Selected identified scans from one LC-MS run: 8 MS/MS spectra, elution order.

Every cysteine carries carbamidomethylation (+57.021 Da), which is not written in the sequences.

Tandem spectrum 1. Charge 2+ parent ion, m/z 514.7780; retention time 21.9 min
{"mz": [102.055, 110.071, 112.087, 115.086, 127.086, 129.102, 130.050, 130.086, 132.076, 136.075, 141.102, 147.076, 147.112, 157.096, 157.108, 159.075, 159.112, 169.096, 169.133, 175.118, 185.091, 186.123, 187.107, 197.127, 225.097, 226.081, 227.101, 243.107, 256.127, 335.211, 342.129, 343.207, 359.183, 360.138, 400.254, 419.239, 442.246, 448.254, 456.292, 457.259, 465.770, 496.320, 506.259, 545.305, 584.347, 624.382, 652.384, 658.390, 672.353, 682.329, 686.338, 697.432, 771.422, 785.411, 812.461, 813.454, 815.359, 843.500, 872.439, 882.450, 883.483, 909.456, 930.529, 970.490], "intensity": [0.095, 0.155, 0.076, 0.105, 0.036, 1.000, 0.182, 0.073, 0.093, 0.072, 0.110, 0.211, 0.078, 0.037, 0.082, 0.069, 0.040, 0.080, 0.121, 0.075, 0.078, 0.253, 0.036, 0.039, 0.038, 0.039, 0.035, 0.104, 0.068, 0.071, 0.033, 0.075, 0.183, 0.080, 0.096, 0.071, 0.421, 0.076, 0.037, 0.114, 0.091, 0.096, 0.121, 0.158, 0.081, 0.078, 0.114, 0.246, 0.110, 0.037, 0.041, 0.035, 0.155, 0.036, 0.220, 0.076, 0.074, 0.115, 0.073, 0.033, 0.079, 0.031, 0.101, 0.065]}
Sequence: RSVIGRPED
Estimated probability: 0.90
Intensity explained: 13%; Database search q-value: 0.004
Ion assignments:
precursor-NH3 2+ 506.259
b(6)-NH3 652.384
immonium E 102.055
y(3) 360.138
b(8) 2+ 448.254
immonium R-NH3 112.087
b(3) 343.207
y(8) 872.439
b(6) 2+ 335.211
y(6) 686.338
b(4) 456.292
y(7) 785.411
y(3)-H2O 342.129

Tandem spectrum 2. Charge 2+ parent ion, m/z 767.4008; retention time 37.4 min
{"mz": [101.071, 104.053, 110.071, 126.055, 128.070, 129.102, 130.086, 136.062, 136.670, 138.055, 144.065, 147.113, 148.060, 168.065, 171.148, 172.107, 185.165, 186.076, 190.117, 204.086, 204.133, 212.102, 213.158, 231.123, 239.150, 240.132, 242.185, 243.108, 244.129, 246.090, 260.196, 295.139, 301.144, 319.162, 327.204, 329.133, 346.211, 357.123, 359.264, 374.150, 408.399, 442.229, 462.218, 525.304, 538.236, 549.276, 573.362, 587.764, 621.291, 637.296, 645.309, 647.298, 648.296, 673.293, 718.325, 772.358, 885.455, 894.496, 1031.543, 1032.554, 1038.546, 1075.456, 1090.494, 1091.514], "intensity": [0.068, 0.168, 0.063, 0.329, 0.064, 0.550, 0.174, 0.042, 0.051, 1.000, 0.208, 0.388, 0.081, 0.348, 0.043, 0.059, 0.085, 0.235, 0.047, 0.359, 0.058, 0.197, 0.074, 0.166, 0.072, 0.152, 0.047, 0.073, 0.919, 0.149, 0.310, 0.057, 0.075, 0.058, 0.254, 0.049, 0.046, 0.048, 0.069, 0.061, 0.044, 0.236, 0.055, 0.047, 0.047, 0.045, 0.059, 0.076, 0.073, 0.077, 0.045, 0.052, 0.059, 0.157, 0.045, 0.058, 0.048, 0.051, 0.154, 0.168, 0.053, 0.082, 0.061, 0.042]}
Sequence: MNQKHSSDFVVIK with an M+1 precursor
Estimated probability: 0.99
Intensity explained: 31%; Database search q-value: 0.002
Ion assignments:
y(1)-H2O 129.102
y(1) 147.113
y(2) 260.196
y(1)-NH3 130.086
y(9) iso1 1032.554
immonium M 104.053
y(9) 1031.543
b(2) 246.090
b(9) 1075.456
b(11) 2+ 637.296
b(10) 2+ 587.764
b(5)-H2O 621.291
y(3) 359.264
immonium Q 101.071
immonium H 110.071
b(3) 374.150
y(8) 894.496
b(3)-NH3 357.123
y(2)-H2O 242.185
b(9) 2+ 538.236
internal-FVV 346.211

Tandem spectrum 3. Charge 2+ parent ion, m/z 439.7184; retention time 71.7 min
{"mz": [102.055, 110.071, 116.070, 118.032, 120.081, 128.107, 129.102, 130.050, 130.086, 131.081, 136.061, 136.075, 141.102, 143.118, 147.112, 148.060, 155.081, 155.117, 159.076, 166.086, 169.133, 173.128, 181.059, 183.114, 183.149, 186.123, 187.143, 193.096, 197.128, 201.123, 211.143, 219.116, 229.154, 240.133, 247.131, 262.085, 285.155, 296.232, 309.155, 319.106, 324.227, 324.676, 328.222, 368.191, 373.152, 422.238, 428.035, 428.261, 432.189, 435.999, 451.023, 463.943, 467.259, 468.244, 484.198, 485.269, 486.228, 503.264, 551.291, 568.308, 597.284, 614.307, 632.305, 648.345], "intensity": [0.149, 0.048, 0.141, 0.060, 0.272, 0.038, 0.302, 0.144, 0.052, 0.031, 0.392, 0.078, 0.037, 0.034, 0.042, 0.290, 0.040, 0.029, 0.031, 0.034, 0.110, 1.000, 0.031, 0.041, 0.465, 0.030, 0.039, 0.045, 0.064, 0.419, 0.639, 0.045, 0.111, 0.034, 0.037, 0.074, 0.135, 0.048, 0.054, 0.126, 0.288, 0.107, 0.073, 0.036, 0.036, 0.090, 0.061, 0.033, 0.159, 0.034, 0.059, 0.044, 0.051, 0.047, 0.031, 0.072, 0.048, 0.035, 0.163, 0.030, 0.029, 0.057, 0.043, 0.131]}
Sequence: SLLGNM[Oxidation]VE
Estimated probability: 0.98
Intensity explained: 36%; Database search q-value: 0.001
Ion assignments:
a(2) 173.128
b(2) 201.123
y(1) 148.060
internal-LGNM[Oxidation] 432.189
immonium E 102.055
y(1)-H2O 130.050
internal-LGN 285.155
internal-GNM[Oxidation] 319.106
b(5) 485.269
b(5)-H2O 467.259
b(5)-NH3 468.244
b(6) 632.305
b(2)-H2O 183.114
y(2) 247.131
b(6)-CH4SO 568.308

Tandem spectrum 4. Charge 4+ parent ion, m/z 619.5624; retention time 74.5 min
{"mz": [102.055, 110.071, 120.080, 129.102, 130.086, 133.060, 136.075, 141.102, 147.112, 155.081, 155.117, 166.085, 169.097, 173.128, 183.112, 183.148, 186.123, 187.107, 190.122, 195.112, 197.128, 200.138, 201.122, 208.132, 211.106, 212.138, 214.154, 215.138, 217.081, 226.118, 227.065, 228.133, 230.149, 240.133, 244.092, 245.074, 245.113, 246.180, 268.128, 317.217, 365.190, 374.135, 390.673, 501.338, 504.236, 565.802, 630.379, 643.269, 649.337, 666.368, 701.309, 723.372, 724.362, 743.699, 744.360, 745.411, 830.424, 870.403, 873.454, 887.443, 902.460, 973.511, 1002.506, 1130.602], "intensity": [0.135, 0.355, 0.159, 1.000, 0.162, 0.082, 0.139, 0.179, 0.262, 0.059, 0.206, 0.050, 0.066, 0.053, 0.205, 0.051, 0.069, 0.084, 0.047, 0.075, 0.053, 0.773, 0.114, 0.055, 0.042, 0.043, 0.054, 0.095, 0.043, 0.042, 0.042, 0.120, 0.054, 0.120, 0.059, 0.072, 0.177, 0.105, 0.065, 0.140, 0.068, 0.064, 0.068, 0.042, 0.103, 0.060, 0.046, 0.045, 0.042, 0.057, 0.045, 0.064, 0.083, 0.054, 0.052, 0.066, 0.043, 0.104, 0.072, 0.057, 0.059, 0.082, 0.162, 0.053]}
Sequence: NIEDTKDNVDSLKEQDEAIAVK with an M+1 precursor
Estimated probability: 0.99
Intensity explained: 45%; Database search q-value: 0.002
Ion assignments:
y(1)-H2O 129.102
a(2) 200.138
y(1) 147.112
y(1)-NH3 130.086
y(9) 1002.506
y(3) 317.217
immonium E 102.055
b(2) 228.133
y(2) 246.180
y(7) 745.411
y(13) 2+ 723.372
y(10) 2+ 565.802
y(16) 2+ 887.443
y(10) 1130.602
y(6) 630.379
y(5) 501.338
b(2)-NH3 211.106

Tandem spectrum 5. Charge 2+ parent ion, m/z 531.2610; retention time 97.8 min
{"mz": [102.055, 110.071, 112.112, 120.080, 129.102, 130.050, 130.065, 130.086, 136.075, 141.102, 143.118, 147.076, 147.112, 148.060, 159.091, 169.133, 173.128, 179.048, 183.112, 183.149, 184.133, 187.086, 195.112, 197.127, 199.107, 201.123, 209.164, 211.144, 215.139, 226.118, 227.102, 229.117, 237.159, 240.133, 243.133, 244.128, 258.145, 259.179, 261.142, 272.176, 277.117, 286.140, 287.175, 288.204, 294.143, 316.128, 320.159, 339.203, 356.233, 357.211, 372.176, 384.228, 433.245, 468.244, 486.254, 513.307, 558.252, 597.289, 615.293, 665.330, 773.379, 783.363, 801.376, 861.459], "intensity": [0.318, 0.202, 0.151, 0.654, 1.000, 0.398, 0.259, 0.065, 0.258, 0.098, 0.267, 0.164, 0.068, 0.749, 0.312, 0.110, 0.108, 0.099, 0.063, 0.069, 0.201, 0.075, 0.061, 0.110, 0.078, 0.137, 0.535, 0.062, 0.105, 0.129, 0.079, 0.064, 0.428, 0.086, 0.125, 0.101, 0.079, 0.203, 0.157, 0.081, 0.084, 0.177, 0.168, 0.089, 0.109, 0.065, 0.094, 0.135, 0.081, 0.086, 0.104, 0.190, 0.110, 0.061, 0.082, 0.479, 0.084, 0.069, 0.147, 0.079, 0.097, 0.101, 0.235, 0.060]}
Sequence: DKLEEWIE
Estimated probability: 0.99
Intensity explained: 32%; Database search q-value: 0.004
Ion assignments:
y(1) 148.060
y(1)-H2O 130.050
immonium E 102.055
immonium W 159.091
b(6) 801.376
y(2) 261.142
b(5) 615.293
b(3)-H2O 339.203
b(2)-H2O 226.118
y(2)-H2O 243.133
internal-LEE 372.176
b(6)-H2O 783.363
b(2) 244.128
a(6) 773.379
b(3) 357.211
y(4)-H2O 558.252
b(4) 486.254
b(2)-NH3 227.102
b(5)-H2O 597.289
b(4)-H2O 468.244

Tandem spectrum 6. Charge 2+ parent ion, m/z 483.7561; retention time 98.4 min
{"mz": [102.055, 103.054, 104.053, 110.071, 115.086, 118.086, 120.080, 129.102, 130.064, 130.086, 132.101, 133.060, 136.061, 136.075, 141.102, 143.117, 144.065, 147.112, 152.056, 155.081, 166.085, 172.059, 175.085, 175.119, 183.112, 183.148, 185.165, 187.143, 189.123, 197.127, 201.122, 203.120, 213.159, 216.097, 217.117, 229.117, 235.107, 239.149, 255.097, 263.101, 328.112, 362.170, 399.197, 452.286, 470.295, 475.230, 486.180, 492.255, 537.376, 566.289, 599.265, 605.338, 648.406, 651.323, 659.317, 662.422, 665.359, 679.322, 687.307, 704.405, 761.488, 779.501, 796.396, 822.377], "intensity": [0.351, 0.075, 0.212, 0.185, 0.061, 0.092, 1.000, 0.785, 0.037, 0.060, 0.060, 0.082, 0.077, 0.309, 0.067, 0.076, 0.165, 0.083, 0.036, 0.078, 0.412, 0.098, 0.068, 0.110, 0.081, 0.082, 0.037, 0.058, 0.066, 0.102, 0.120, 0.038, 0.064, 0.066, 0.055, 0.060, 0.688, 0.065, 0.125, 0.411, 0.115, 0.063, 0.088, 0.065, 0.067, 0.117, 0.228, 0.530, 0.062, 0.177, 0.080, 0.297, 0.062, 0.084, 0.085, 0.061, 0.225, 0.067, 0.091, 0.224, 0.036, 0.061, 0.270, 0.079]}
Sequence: DFVLPGYR
Estimated probability: 0.95
Intensity explained: 38%; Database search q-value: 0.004
Ion assignments:
immonium F 120.080
a(2) 235.107
y(4) 492.255
b(2) 263.101
immonium Y 136.075
y(5) 605.338
y(6) 704.405
y(4)-NH3 475.230
y(1) 175.119
b(3) 362.170

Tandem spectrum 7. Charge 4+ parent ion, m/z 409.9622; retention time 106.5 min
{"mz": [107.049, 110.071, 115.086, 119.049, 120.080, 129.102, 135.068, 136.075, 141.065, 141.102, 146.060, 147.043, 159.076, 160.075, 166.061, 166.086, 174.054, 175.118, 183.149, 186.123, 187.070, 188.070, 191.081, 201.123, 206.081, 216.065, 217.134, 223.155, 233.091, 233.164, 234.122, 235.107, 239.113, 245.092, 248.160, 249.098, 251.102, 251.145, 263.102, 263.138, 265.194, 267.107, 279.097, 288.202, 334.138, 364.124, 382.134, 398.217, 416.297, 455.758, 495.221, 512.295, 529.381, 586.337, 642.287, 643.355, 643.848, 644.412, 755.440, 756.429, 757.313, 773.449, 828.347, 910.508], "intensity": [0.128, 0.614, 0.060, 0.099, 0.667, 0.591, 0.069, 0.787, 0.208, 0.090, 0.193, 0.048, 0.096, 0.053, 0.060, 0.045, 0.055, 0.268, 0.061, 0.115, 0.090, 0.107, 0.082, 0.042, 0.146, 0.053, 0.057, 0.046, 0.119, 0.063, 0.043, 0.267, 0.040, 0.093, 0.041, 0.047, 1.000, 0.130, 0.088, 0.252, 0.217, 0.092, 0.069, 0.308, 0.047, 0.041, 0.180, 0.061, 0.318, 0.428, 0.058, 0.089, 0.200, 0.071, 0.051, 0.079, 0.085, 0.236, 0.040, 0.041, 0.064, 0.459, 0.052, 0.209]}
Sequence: DYADFLHEDLKIR with an M+2 precursor
Estimated probability: 0.99
Intensity explained: 67%; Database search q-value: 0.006
Ion assignments:
a(2) 251.102
immonium Y 136.075
immonium F 120.080
immonium H 110.071
y(6) 773.449
y(7) 2+ 455.758
y(3) 416.297
y(2) 288.202
y(1) 175.118
internal-YA 235.107
y(5) 644.412
y(4) 2+ 265.194
y(7) 910.508
y(4) 529.381
internal-HED 382.134
internal-AD-CO 159.076
internal-HE 267.107
internal-AD 187.070
y(8) 2+ 512.295
internal-DF 263.102
b(2) 279.097
internal-FLH 398.217
internal-LHED 495.221
internal-HE-H2O 249.098
internal-ADF 334.138
internal-HED-H2O 364.124
y(6)-NH3 756.429
y(6)-H2O 755.440
internal-HE-CO 239.113

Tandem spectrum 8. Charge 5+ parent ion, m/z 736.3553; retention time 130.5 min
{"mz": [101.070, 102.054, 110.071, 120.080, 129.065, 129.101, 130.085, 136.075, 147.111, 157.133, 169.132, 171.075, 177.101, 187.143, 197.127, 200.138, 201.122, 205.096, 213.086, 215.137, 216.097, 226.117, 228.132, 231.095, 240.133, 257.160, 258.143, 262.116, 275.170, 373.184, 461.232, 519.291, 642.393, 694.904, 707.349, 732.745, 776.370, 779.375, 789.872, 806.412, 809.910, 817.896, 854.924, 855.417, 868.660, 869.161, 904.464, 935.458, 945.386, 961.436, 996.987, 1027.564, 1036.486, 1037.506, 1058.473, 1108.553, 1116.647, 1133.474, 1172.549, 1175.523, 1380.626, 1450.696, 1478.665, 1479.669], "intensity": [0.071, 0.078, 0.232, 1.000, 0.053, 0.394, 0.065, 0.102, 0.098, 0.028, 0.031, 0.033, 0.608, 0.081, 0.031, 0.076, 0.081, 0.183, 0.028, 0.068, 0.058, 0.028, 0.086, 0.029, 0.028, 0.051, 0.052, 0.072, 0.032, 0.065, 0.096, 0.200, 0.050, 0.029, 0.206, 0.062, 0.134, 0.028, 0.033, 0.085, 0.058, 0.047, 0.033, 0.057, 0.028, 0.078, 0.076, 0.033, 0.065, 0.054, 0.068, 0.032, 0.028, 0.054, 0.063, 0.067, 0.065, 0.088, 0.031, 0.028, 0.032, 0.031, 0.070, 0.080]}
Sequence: GFGFIERENGDDVFVHFSAIQSDGFKSLDEGQK with an M+2 precursor
Estimated probability: 0.85
Competing matches: other - 0.15
Intensity explained: 58%; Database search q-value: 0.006
Ion assignments:
immonium F 120.080
a(2) 177.101
y(1)-H2O 129.101
immonium H 110.071
b(2) 205.096
y(7) 776.370
y(1) 147.111
y(4) 461.232
internal-SL 201.122
immonium E 102.054
y(8) 904.464
b(3) 262.116
immonium Q 101.070
y(10) 1108.553
y(1)-NH3 130.085
internal-QS 216.097
y(16) 2+ 855.417
y(2)-NH3 258.143
y(2)-H2O 257.160
y(2) 275.170

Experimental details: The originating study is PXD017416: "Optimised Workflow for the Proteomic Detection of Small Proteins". The sample was prepared from Bacillus subtilis subsp. subtilis str. 168. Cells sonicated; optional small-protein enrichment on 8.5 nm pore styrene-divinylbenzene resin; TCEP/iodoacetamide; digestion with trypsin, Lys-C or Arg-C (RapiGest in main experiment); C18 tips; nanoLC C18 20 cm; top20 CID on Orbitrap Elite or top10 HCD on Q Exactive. Recorded for this sample: strain: 168 trp+; material: cells (intracellular proteins); extract: Lys-C digest; method: Q Exactive, HCD. The protein sample was treated with trypsin for digestion. Fragmentation = HCD.